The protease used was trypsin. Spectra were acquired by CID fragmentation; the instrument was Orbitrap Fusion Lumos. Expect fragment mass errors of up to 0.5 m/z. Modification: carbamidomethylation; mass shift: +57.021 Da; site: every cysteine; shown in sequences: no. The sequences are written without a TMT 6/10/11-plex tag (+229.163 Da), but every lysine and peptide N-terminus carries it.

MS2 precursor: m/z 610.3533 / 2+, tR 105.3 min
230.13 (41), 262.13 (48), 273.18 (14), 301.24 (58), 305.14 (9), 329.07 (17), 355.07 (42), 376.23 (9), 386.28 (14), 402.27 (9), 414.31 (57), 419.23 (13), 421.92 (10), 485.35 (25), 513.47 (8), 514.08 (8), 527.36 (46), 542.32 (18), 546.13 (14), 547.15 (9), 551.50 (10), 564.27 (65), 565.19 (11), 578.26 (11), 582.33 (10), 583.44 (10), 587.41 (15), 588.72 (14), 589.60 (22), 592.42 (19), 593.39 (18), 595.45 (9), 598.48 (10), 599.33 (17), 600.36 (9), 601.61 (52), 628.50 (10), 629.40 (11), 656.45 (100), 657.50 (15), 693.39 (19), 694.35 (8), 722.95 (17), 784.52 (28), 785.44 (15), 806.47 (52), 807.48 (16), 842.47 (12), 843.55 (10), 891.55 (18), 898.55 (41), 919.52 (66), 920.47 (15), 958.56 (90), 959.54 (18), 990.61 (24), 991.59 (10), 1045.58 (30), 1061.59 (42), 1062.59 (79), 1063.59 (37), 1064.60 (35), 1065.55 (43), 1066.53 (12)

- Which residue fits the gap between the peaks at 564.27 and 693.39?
  Observed difference: 129.12. Matching residue: glutamate (E). Residue mass: 129.04.

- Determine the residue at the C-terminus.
  R, arginine.

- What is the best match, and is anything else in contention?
  1) AILEQNFR: 0.99

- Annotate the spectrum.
  a1	273.18
b1	301.24
y2-17	305.14
a2	386.28
b2	414.31
y3-17	419.23
b3	527.36
y4	564.27
y4+i	565.19
precursor-18^2	601.61
b4	656.45
b4+i	657.50
y5	693.39
y5+i	694.35
b5	784.52
b5+i	785.44
y6	806.47
y6+i	807.48
b6	898.55
y7	919.52
y7+i	920.47
b7	1045.58

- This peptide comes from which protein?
  Tripartite motif-containing protein 29 (Trim29, Q8R2Q0), residues 308 to 315.